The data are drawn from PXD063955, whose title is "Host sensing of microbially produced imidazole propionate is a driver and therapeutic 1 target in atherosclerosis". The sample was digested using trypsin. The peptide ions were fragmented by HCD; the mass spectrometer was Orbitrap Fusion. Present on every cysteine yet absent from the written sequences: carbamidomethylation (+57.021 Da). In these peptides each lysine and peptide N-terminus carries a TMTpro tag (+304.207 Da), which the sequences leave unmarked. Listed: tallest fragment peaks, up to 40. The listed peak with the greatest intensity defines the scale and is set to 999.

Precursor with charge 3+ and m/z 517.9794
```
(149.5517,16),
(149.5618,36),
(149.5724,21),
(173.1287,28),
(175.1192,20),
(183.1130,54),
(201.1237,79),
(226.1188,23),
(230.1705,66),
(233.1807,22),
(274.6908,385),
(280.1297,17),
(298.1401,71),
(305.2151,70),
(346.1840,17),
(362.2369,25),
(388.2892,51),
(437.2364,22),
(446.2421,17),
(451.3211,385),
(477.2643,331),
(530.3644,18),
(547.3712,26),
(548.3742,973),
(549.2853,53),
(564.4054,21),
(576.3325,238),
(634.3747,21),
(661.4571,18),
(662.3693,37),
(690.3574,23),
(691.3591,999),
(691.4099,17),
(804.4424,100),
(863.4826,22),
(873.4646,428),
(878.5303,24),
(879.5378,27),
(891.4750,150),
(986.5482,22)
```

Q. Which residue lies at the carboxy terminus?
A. Lysine [K].

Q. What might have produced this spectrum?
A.
- GDVDISLPK, probability 99%

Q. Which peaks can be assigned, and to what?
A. internal-IS-CO at 173.1287; internal-IS-H2O at 183.1130; internal-IS at 201.1237; y2^2 at 274.6908; tag ion at 305.2151; b1 at 362.2369; y1 at 451.3211; b2 at 477.2643; y2-H2O at 530.3644; y2 at 548.3742; b3 at 576.3325; y3 at 661.4571; b4 at 691.3591; b5 at 804.4424; a6 at 863.4826; b6-H2O at 873.4646; b6 at 891.4750; b7-H2O at 986.5482

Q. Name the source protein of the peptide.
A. AHNAK nucleoprotein (Ahnak, E9Q616), residues 2453 to 2461.